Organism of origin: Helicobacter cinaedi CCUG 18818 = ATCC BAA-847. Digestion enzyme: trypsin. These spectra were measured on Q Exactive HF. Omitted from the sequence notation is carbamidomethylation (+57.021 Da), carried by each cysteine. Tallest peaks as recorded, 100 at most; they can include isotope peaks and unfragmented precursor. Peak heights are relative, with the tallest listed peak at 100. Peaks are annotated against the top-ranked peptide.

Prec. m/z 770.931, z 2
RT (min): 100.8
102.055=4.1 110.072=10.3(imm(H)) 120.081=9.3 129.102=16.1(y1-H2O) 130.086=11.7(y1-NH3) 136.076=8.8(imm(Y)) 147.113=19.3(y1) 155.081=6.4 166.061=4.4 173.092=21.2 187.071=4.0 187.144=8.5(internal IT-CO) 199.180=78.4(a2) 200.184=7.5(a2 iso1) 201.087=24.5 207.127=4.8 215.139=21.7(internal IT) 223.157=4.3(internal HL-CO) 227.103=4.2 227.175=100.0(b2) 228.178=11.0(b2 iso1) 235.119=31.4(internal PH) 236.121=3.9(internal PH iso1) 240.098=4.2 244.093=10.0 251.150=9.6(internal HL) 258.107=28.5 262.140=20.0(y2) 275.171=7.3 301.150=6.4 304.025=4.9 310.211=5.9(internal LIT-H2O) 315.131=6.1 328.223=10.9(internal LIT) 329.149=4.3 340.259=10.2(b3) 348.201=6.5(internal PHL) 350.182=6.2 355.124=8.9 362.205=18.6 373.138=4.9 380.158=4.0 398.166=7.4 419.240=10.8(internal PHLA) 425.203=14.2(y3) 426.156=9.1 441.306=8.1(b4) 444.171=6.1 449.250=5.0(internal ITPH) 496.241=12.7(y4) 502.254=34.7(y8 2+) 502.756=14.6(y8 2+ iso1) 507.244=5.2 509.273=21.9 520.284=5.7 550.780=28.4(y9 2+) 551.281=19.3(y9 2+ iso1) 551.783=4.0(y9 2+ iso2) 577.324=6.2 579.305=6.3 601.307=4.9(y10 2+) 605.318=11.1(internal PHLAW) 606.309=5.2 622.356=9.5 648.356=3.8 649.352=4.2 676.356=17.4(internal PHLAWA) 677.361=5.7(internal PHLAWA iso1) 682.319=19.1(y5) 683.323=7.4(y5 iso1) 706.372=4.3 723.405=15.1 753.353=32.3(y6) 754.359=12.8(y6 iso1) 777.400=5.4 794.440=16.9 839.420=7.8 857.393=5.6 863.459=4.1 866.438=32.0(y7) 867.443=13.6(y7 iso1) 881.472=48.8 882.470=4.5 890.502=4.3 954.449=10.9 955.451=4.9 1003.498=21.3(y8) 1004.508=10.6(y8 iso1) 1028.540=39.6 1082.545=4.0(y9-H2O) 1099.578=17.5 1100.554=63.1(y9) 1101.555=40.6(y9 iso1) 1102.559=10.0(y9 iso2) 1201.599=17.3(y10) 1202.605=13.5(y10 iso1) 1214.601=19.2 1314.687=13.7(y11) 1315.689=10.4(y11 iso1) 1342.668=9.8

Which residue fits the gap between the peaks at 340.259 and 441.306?
A gap of 101.047 fits threonine (T), residue mass 101.048.

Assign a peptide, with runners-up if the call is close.
ILITPHLAWAYDK, 99%

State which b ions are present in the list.
b2, b3 and b4.